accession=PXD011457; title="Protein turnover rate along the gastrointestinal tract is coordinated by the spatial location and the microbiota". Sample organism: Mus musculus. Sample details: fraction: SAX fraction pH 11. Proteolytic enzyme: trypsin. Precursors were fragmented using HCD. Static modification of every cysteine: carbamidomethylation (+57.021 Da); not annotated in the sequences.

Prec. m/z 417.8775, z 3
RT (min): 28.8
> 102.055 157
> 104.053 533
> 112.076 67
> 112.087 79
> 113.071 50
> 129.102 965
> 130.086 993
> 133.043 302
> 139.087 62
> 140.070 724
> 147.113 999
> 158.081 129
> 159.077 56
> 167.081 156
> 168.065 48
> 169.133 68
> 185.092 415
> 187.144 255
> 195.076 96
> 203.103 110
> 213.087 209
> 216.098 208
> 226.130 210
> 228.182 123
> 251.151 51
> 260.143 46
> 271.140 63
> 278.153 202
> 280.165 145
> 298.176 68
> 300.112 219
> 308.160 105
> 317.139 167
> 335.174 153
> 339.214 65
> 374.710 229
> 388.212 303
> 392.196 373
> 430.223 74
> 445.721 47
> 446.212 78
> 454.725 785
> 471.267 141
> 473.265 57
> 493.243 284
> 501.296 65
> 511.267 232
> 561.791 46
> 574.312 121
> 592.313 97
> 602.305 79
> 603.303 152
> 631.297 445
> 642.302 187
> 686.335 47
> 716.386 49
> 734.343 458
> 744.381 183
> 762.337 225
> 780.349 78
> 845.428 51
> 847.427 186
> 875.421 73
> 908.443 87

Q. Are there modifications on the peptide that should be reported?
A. None to report.

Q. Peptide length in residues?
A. The peptide has 11 residues.

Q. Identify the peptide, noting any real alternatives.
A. ETICRVTGGMK [confident]

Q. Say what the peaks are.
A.
| m/z | ion |
|---|---|
| 147.113 | y1 |
| 278.153 | y2 |
| 335.174 | y3 |
| 392.196 | y4 |
| 493.243 | y5 |
| 592.313 | y6 |
| 374.710 | y7(2+) |
| 908.443 | y8 |
| 454.725 | y8(2+) |
| 511.267 | y9(2+) |
| 561.791 | y10(2+) |
| 129.102 | y1-18 |
| 130.086 | y1-17 |
| 260.143 | y2-18 |
| 445.721 | y8-18(2+) |
| 446.212 | y8-17(2+) |
| 213.087 | b2-18 |
| 642.302 | b5-18 |
| 102.055 | a1 |
| 203.103 | a2 |
| 159.077 | internal TG |
| 216.098 | internal TGG |
| 317.139 | internal CR |
| 430.223 | internal ICR |
| 104.053 | imm(M) |
| 112.087 | imm(R-17) |
| 133.043 | imm(C(cam)) |